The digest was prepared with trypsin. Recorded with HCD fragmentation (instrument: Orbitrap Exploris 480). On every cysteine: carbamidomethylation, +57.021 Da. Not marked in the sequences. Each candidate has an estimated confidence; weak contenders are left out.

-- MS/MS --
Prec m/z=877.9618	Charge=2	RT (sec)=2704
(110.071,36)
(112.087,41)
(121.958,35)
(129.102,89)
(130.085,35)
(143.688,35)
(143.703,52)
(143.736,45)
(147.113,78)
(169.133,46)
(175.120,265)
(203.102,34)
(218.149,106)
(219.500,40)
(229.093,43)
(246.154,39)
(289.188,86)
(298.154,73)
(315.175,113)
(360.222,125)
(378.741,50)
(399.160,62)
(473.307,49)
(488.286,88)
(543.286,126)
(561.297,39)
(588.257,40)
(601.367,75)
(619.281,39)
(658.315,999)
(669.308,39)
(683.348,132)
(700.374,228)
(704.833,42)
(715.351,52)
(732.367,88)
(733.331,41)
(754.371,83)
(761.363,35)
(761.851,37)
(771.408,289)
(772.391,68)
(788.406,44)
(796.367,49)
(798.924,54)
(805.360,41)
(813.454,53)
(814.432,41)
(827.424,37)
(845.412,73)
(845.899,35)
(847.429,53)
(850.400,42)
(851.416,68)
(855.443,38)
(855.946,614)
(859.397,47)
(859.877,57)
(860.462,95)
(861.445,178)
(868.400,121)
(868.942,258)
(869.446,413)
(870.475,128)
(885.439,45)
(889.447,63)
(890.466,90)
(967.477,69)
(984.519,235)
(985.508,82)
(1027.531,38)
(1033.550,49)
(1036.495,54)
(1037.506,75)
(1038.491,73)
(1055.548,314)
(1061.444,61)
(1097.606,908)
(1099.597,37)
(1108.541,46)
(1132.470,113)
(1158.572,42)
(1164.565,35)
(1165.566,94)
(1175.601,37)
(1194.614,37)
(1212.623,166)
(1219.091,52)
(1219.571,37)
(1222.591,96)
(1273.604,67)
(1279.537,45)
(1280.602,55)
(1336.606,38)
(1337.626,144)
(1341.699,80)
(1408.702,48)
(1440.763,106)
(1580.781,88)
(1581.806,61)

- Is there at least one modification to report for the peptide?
  No, none.

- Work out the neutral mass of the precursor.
  1753.909 Da; that is (m/z − 1.00728) times 2.

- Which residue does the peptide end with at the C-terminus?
  It is arginine (R).

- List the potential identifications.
  1. TGRVEDLNVAPQQTAR, 99%

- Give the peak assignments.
  112.087 = imm. R-NH3, 175.120 = y1, 246.154 = y2, 298.154 = b3-NH3, 315.175 = b3, 543.286 = b5, 658.315 = b6, 683.348 = y6-NH3, 700.374 = y6, 754.371 = b7-NH3, 771.408 = b7, 798.924 = y14²⁺, 827.424 = y15²⁺, 868.400 = b8-NH3, 868.942 = precursor-H2O²⁺, 869.446 = precursor-NH3²⁺, 870.475 = y8, 885.439 = b8, 967.477 = b9-NH3, 984.519 = b9, 1055.548 = b10, 1097.606 = y10, 1194.614 = y11-H2O, 1212.623 = y11, 1341.699 = y12, 1408.702 = b13, 1440.763 = y13, 1580.781 = b15
Probably co-isolated: GSSGGANGGAM(ox)TDAEIAAAK (2+, m/z 876.39): 147.113 = y1, 218.149 = y2, 289.188 = y3, 360.222 = y4, 473.307 = y5, 1036.495 = y10